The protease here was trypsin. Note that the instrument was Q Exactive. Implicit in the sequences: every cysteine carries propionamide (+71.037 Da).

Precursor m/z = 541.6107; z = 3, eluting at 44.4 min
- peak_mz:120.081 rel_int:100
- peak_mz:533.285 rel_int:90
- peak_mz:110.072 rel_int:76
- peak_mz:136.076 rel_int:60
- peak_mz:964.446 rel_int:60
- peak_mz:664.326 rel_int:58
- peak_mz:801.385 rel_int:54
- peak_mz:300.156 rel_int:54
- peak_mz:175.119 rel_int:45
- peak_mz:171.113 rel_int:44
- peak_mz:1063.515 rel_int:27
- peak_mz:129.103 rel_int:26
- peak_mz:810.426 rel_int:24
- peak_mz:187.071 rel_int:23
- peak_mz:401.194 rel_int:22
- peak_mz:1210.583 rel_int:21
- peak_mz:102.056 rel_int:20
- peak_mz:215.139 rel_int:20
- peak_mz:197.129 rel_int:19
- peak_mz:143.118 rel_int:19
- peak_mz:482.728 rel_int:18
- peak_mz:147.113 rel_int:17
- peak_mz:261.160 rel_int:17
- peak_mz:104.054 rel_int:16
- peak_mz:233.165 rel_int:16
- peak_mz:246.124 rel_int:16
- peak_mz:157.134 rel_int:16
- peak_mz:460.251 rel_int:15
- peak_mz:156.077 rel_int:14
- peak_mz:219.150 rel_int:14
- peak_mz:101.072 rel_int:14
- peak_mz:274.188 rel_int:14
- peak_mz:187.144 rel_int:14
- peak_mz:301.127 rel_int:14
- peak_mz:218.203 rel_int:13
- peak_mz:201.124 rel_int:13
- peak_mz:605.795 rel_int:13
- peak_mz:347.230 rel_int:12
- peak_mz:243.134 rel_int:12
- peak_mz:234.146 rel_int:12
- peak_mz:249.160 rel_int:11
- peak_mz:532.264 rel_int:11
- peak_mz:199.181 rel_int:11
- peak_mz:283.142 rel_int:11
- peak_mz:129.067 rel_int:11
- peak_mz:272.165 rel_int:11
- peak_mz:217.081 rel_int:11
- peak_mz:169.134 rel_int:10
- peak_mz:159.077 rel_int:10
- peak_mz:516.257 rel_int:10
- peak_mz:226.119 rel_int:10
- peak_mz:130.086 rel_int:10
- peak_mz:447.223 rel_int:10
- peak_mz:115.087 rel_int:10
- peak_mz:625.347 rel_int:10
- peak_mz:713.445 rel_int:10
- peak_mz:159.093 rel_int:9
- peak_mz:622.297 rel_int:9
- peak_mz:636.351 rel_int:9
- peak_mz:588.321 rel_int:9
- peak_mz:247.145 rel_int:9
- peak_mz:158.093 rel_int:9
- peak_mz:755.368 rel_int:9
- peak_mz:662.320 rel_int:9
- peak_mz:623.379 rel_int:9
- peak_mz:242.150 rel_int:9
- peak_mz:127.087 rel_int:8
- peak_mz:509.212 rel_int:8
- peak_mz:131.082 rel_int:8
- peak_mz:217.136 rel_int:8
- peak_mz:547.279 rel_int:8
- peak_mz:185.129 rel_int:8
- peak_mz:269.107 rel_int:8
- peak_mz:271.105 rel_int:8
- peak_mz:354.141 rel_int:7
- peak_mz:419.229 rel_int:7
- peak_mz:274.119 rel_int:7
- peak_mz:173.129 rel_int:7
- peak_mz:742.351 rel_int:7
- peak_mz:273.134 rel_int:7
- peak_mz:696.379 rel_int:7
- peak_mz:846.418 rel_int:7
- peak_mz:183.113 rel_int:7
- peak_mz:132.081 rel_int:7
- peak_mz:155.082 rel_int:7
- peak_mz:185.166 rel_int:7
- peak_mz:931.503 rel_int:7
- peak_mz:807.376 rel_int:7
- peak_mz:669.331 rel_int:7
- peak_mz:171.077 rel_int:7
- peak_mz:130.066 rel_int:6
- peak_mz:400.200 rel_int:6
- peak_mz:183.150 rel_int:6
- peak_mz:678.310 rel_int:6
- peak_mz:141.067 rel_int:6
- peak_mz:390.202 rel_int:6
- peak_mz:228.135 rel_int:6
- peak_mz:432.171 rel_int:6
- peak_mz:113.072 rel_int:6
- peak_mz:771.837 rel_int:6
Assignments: y1+ +R = 175.119 | y4+ +PFN = 533.285 | y5+ +M = 664.326 | y6+ +H = 801.385 | y6++ = 401.194 | y7+ +Y = 964.446 | y7++ = 482.728 | y8+ +V = 1063.515 | y8++ = 532.264 | y9+ +F = 1210.583 | y9++ = 605.795 | y12++ +GEI = 755.368 | b2+ +IG = 171.113 | b3+ +E = 300.156 | y1-NH3+ = 158.093 | y4-NH3+ = 516.257 | a2+ = 143.118 | internal GE-CO = 159.077 | internal GE = 187.071 | internal EI-CO = 215.139 | internal FV-CO = 219.150 | internal IF-CO = 233.165 | internal EI = 243.134 | internal FV = 247.145 | internal IF = 261.160 | internal HM = 269.107 | internal EIF = 390.202 | internal VYH = 400.200 | internal YHM = 432.171 | internal GEIF = 447.223 | Imm-E = 102.056 | Imm-M = 104.054 | Imm-H = 110.072 | Imm-F = 120.081 | Imm-Y = 136.076
Proposed peptide: IGEIFVYHMPFNR (prob. 0.99)
Calculated monoisotopic mass: 1621.8075 Da
Precursor mass error: +1.7 ppm
Share of listed intensity explained: 60%
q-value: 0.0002
Observed mass: 1621.810 Da